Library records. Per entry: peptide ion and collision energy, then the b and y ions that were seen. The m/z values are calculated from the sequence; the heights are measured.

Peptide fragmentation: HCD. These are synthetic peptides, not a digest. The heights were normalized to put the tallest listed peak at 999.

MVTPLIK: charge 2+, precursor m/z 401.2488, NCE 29
147.113 298 y1
231.116 422 b2
235.670 55 y4++
260.197 526 y2
286.194 29 y5++
332.164 87 b3
373.281 154 y3
429.217 38 b4
470.334 751 y4
571.381 999 y5
670.450 313 y6

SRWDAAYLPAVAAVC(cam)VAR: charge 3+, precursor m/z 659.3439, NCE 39
175.119 630 y1
244.140 60 b2
246.156 74 y2
345.224 60 y3
430.220 40 b3
505.255 297 y4
545.247 256 b4
604.324 421 y5
616.284 154 b5
675.361 635 y6
687.321 651 b6
746.398 937 y7
845.466 534 y8
850.384 999 b7
916.503 288 y9
963.468 574 b8
1013.556 844 y10
1131.558 144 b10

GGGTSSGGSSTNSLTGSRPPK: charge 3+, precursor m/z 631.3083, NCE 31
115.050 46 b2
147.113 30 y1
171.113 16 y3++
172.072 57 b3
273.119 160 b4
341.218 116 y3
360.151 68 b5
371.714 68 y7++
428.256 17 y8++
447.183 19 b6
497.319 34 y4
528.793 27 y10++
579.317 43 y11++
622.833 77 y12++
641.373 231 y6
666.349 91 y13++
694.860 207 y14++
723.371 752 y15++
742.421 393 y7
766.887 899 y16++
810.403 999 y17++
855.505 61 y8
860.927 63 y18++
889.437 69 y19++
942.537 73 y9
1056.580 36 y10